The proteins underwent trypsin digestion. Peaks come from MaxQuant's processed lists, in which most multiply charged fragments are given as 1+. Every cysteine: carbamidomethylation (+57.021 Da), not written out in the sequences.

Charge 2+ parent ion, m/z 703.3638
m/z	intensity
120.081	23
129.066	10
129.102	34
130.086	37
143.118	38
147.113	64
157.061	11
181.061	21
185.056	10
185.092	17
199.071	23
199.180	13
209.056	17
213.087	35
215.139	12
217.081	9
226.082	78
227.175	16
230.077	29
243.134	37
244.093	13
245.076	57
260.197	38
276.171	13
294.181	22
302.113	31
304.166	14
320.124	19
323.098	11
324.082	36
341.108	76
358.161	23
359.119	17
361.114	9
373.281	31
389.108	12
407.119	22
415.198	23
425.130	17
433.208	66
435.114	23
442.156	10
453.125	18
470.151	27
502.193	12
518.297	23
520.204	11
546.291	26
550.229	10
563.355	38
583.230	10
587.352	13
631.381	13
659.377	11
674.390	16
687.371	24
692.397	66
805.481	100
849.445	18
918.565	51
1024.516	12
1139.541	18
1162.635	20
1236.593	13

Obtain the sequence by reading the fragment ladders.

Precursor neutral mass is 1404.713 Da (m/z 703.3638, charge state 2+).

From the C-terminus, the y series, with water plus one proton (19.018) as its origin:
y1 147.113: +128.095 = K
y2 260.197: +113.084 = L/I
y3 373.281: +113.084 = L/I
y4 563.355: +190.074 = W(+3.99)
y5 692.397: +129.042 = E
y6 805.481: +113.084 = L/I
y7 918.565: +113.084 = L/I
y9 1162.635: +244.070 = maybe D + E, or M(+15.99) + P; order not shown
From the end of the y ladder to the whole peptide (MH+): 243.09 = maybe D + Q, or E + N, or G + W; order not shown

b series, read from the N-terminus, starting from a proton (1.007):
b2 244.093: +243.086 = maybe D + Q, or E + N, or G + W; order not shown
b3 359.119: +115.026 = D

Between the cleavages of b 359.119 and y 918.565, by the precursor mass: 129.04 = E

That gives [243.086]DELLEW[+3.9949]LLK; these steps do not settle the rest. Each L may be isoleucine.

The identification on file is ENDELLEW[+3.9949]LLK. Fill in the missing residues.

The gap of 243.086 is EN, calculated 243.086.
Total: 1404.714 Da calculated, 1404.713 Da from the precursor.

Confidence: highly likely
Fragment annotation:
y1-H2O: 129.10
y1-NH3: 130.09
y1: 147.11
internal LL-CO: 199.18
internal EL-CO: 215.14
internal DE-CO: 217.08
b2-H2O: 226.08
internal LL: 227.18
internal ND: 230.08
internal EL: 243.13
b2: 244.09
internal DE: 245.08
y2: 260.20
internal W[+3.9949]L-CO: 276.17
internal EW[+3.9949]-H2O: 302.11
internal W[+3.9949]L: 304.17
internal EW[+3.9949]: 320.12
b3-H2O: 341.11
internal DEL: 358.16
b3: 359.12
y3: 373.28
internal LEW[+3.9949]-H2O: 415.20
internal LEW[+3.9949]: 433.21
b4-H2O: 470.15
internal LLEW[+3.9949]: 546.29
y4: 563.36
b5-H2O: 583.23
y5-H2O: 674.39
y5: 692.40
y6: 805.48
y7: 918.57
y9: 1162.64